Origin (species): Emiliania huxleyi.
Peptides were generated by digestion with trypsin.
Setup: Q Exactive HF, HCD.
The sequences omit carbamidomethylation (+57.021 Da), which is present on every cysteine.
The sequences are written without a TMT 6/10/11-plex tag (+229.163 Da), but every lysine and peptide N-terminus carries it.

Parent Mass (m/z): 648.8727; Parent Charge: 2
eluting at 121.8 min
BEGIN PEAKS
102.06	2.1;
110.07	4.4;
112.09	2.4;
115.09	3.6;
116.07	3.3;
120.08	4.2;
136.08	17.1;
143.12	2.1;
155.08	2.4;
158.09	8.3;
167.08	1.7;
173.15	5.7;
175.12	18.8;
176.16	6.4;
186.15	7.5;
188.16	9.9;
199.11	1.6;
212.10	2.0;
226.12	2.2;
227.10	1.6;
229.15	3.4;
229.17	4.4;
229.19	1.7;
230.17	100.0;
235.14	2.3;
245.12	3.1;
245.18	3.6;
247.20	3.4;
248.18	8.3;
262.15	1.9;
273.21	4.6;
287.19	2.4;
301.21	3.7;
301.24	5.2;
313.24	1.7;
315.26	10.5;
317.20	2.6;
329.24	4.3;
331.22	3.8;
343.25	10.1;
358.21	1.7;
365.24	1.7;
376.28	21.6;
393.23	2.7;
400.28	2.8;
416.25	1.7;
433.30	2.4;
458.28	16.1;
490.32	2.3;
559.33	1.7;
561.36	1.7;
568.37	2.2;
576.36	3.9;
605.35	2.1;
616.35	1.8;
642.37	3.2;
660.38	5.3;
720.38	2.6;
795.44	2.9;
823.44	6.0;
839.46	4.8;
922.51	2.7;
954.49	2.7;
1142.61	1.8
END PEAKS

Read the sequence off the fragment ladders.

Neutral mass 1295.731 Da (precursor m/z 648.8727, 2+).

y ions in order from the C-terminus, measured from water plus a proton (19.018):
y1 175.12: +156.10 = R
y2 262.15: +87.03 = S
y? 839.46: +577.31 = an unassigned stretch
y? 954.49: +115.03 = D
Interval from the last y ion to the full peptide (MH+): 342.25 = L/I with the terminal +229.16

The b ions, taken from the N-terminus, build up from a proton (1.007):
b1 343.25: +342.24 = L/I with the terminal +229.16
b2 458.28: +115.03 = D
b3 559.33: +101.05 = T
b4 660.38: +101.05 = T
b5 823.44: +163.06 = Y
b6 922.51: +99.07 = V
Going from the last b ion to the whole peptide (MH+ minus water): 356.22 = an unassigned stretch

The complement of y 262.15 lies 113.09 from b 922.51: L/I

Answer: the peptide is IDTTYVLSR, with calculated mass 1295.729 Da. The mass differences alone cannot distinguish L from I.

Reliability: firm, 99%
Peak annotations: {"112.09": "R-NH3 immonium", "136.08": "Y immonium", "158.09": "y1-NH3+", "175.12": "y1+", "230.17": "tag ion", "245.12": "y2-NH3+", "262.15": "y2+", "315.26": "a1+", "343.25": "b1+", "358.21": "y3-NH3+", "458.28": "b2+", "559.33": "b3+", "642.37": "b4-H2O+", "660.38": "b4+", "795.44": "a5+", "823.44": "b5+", "839.46": "y7+", "922.51": "b6+", "954.49": "y8+"}